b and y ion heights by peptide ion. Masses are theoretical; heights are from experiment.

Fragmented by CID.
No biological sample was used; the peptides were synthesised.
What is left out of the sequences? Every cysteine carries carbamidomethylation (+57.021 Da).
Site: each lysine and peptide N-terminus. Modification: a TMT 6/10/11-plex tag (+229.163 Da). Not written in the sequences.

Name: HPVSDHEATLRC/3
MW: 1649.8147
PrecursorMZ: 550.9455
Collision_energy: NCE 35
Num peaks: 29
179.048 15 y1
232.645 1 b2^2+
275.144 3 y4^2+
310.663 4 y5^2+
325.695 3 b4^2+
335.150 17 y2
367.229 14 b1
375.184 3 y6^2+
383.208 18 b5^2+
443.714 38 y7^2+
448.234 22 y3
451.738 32 b6^2+
464.282 21 b2
501.227 29 y8^2+
516.259 100 b7^2+
544.743 33 y9^2+
563.350 7 b3
594.277 6 y10^2+
602.301 11 b9^2+
620.318 64 y5
642.804 21 y11^2+
650.382 14 b4
658.843 7 b10^2+
736.894 18 b11^2+
749.361 35 y6
765.409 25 b5
886.420 14 y7
902.468 1 b6
1001.447 1 y8

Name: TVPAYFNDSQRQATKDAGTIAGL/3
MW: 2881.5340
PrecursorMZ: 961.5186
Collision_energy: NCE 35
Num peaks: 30
331.218 5 b1
430.286 10 b2
598.376 2 b4
602.351 1 y7
761.440 100 b5
818.918 2 b12^2+
829.973 1 y14^2+
854.436 3 b13^2+
873.489 23 y15^2+
904.960 1 b14^2+
908.508 3 b6
931.003 2 y16^2+
988.024 1 y17^2+
1022.551 2 b7
1061.558 3 y18^2+
1074.636 2 y9
1083.589 3 b15^2+
1137.578 19 b8
1141.103 15 b16^2+
1143.090 1 y19^2+
1175.683 2 y10
1176.621 2 b17^2+
1178.608 2 y20^2+
1205.132 2 b18^2+
1224.610 2 b9
1227.135 46 y21^2+
1246.720 3 y11
1255.656 1 b19^2+
1276.669 8 y22^2+
1374.779 1 y12

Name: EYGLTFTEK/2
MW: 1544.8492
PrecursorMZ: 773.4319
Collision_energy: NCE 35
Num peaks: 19
359.213 34 b1
376.276 100 y1
377.221 14 y4^2+
484.287 1 y6^2+
505.318 21 y2
522.276 38 b2
579.298 30 b3
594.329 6 y8^2+
606.366 30 y3
692.382 50 b4
753.434 56 y4
793.429 29 b5
854.482 59 y5
940.498 14 b6
967.566 13 y6
1024.588 43 y7
1041.545 13 b7
1170.588 50 b8
1187.651 72 y8

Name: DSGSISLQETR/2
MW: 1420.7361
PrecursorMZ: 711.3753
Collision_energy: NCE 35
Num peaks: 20
276.167 64 y2
345.197 36 b1
405.209 6 y3
432.229 14 b2
489.251 9 b3
533.268 7 y4
539.280 1 y10^2+
576.283 48 b4
646.352 14 y5
689.367 8 b5
733.384 26 y6
776.399 45 b6
846.468 21 y7
889.483 33 b7
933.500 13 y8
990.521 27 y9
1017.541 47 b8
1077.553 75 y10
1146.584 100 b9
1247.632 19 b10

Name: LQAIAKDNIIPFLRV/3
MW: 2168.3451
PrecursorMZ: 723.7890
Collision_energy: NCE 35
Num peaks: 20
343.254 11 b1
471.313 11 b2
542.350 22 b3
543.819 6 y9^2+
599.882 100 b7^2+
631.393 33 y5
655.434 11 b4
656.903 31 b8^2+
713.445 28 b9^2+
744.477 11 y6
757.966 8 y11^2+
769.987 75 b10^2+
814.508 11 y12^2+
850.027 8 y13^2+
857.561 8 y7
892.048 6 b12^2+
914.056 31 y14^2+
948.590 8 b13^2+
971.604 44 y8
1086.631 6 y9

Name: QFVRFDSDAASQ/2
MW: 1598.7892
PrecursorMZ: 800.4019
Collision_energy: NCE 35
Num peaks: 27
234.108 3 y2
358.229 12 b1
376.183 2 y4
491.210 1 y5
505.297 10 b2
511.785 58 b6^2+
548.257 2 y10^2+
555.301 12 b7^2+
578.242 5 y6
604.366 17 b3
612.814 100 b8^2+
621.791 3 y11^2+
648.333 23 b9^2+
683.851 45 b10^2+
693.269 16 y7
727.367 62 b11^2+
760.467 38 b4
907.535 2 b5
996.438 8 y9
1022.562 14 b6
1095.506 3 y10
1109.594 2 b7
1224.621 7 b8
1242.575 13 y11
1295.658 5 b9
1366.695 8 b10
1453.727 5 b11

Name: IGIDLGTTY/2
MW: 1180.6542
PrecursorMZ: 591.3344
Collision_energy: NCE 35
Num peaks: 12
182.081 14 y1
283.129 55 y2
384.177 5 y3
441.198 32 y4
513.360 18 b3
554.282 18 y5
628.387 23 b4
669.309 14 y6
741.471 36 b5
798.492 14 b6
899.540 100 b7
1000.588 45 b8

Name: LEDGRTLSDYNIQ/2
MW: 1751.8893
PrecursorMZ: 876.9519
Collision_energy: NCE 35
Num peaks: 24
343.254 9 b1
472.297 15 b2
507.793 1 b7^2+
551.309 3 b8^2+
555.283 1 y9^2+
587.324 95 b3
608.822 100 b9^2+
641.307 1 y11^2+
644.345 2 b4
690.354 13 b10^2+
705.828 1 y12^2+
739.326 9 y6
747.375 80 b11^2+
800.446 3 b5
803.917 52 b12^2+
852.410 2 y7
1014.578 3 b7
1101.610 1 b8
1166.580 82 y10
1216.637 8 b9
1281.607 11 y11
1379.700 4 b10
1410.650 5 y12
1493.743 2 b11

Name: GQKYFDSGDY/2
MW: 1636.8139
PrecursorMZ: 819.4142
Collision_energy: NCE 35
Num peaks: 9
541.824 5 b5^2+
599.337 94 b6^2+
642.853 6 b7^2+
671.364 5 b8^2+
728.877 100 b9^2+
772.508 2 b3
935.571 2 b4
1082.640 1 b5
1223.578 1 y8

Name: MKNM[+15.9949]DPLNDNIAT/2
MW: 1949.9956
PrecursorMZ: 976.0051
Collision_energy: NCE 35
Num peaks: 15
652.859 4 b7^2+
709.880 8 b8^2+
718.469 7 b2
767.394 72 b9^2+
795.903 1 y12^2+
824.415 75 b10^2+
832.512 4 b3
857.436 36 y8
880.957 100 b11^2+
916.476 41 b12^2+
979.547 2 b4
1094.574 80 b5
1304.711 5 b7
1418.754 2 b8
1533.781 1 b9

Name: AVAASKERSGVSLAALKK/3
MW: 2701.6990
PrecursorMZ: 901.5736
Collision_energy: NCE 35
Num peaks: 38
301.207 15 b1
376.276 54 y1
400.276 23 b2
471.313 15 b3
542.350 15 b4
558.345 8 b7^2+
594.908 15 y7^2+
629.382 15 b5
636.395 23 b8^2+
672.953 8 y9^2+
679.911 15 b9^2+
708.422 8 b10^2+
733.534 31 y2
757.956 23 b11^2+
794.519 62 y11^2+
801.472 54 b12^2+
846.618 38 y3
858.014 62 b13^2+
859.040 62 y12^2+
893.533 8 b14^2+
917.655 31 y4
929.052 23 b15^2+
985.594 23 b16^2+
986.640 15 b6
988.692 31 y5
1037.669 8 y13^2+
1081.185 46 y14^2+
1101.776 23 y6
1115.682 31 b7
1116.704 85 y15^2+
1152.223 100 y16^2+
1164.223 54 b17^2+
1188.808 23 y7
1201.757 92 y17^2+
1271.784 23 b8
1344.898 15 y9
1358.816 8 b9
1431.930 15 y10

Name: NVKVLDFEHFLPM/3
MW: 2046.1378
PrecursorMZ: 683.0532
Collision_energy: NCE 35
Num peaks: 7
247.111 9 y2
360.195 1 y3
564.363 6 b6^2+
702.419 8 b8^2+
770.948 15 b9^2+
844.482 30 b10^2+
901.024 100 b11^2+